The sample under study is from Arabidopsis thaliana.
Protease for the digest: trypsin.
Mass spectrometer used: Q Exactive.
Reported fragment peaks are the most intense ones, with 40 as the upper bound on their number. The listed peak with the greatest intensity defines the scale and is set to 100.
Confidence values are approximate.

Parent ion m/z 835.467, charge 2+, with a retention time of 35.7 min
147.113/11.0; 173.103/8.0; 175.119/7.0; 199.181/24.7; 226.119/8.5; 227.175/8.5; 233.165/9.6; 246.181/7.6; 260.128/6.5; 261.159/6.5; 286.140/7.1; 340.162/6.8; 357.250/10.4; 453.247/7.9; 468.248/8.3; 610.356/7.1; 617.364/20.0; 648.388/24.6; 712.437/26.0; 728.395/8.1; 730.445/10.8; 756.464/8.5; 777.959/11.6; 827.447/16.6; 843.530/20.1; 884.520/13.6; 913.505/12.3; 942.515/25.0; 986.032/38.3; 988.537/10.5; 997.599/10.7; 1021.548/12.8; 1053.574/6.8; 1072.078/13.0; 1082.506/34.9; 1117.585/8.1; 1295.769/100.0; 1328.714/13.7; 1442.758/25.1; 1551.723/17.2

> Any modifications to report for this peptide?
No, none to report.

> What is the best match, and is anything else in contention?
1. DMKPQNILIGAGSVVK: 99%

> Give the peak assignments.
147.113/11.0 y1; 173.103/8.0 unassigned; 175.119/7.0 unassigned; 199.181/24.7 unassigned; 226.119/8.5 unassigned; 227.175/8.5 unassigned; 233.165/9.6 unassigned; 246.181/7.6 y2; 260.128/6.5 unassigned; 261.159/6.5 unassigned; 286.140/7.1 unassigned; 340.162/6.8 int. PQN; 357.250/10.4 unassigned; 453.247/7.9 int. PQNI; 468.248/8.3 unassigned; 610.356/7.1 unassigned; 617.364/20.0 y7; 648.388/24.6 y13^2; 712.437/26.0 y14^2; 728.395/8.1 unassigned; 730.445/10.8 y8; 756.464/8.5 unassigned; 777.959/11.6 y15^2; 827.447/16.6 unassigned; 843.530/20.1 y9; 884.520/13.6 unassigned; 913.505/12.3 unassigned; 942.515/25.0 unassigned; 986.032/38.3 unassigned; 988.537/10.5 unassigned; 997.599/10.7 unassigned; 1021.548/12.8 unassigned; 1053.574/6.8 b9; 1072.078/13.0 unassigned; 1082.506/34.9 unassigned; 1117.585/8.1 unassigned; 1295.769/100.0 y13; 1328.714/13.7 unassigned; 1442.758/25.1 unassigned; 1551.723/17.2 unassigned
Further peaks fit a co-eluting peptide: IINSDEIQSVVNPIK, charge 2, m/z 834.96; its peaks: b2 227.175, y3 357.250, y7 756.464, y8 884.520, y9 997.599, y12 1328.714, y13 1442.758